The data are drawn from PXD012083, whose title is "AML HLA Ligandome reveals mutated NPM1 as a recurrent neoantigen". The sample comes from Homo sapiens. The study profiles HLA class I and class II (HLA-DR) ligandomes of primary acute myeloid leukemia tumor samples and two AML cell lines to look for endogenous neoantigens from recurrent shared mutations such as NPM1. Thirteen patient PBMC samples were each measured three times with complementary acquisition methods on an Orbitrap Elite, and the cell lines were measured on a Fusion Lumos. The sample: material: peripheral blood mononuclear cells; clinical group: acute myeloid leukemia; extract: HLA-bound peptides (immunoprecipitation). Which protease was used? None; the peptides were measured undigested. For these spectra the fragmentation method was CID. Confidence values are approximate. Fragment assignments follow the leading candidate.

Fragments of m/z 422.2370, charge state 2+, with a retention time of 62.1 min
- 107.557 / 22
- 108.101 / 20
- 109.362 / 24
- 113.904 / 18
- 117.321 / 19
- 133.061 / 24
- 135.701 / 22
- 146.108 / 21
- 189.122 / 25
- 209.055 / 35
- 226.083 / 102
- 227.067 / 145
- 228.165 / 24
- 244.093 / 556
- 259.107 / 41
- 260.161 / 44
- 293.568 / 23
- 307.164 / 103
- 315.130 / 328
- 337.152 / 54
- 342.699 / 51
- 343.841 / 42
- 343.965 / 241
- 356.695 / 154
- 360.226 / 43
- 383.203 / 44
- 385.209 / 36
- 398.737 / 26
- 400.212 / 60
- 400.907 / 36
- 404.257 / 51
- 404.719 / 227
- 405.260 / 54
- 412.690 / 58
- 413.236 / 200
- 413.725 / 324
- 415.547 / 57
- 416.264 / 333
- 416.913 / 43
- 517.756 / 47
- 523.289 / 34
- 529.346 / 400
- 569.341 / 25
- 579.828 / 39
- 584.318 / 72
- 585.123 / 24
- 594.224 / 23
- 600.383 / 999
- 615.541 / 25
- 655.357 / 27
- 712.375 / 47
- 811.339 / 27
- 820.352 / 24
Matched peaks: 189.122 [y2], 226.083 [b2-H2O], 227.067 [b2-NH3], 244.093 [b2], 260.161 [y3], 315.130 [b3], 356.695 [b7^2+], 413.236 [precursor-H2O^2+], 413.725 [precursor-NH3^2+], 416.264 [y4], 529.346 [y5], 584.318 [b5], 600.383 [y6], 655.357 [b6], 712.375 [b7]
Matches:
- DQAIRAGL	99%
Bond coverage: 6 of 7
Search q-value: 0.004
Species: Homo sapiens
Observed mass: 842.459 Da
Residues whose order the peaks leave open: D1-Q2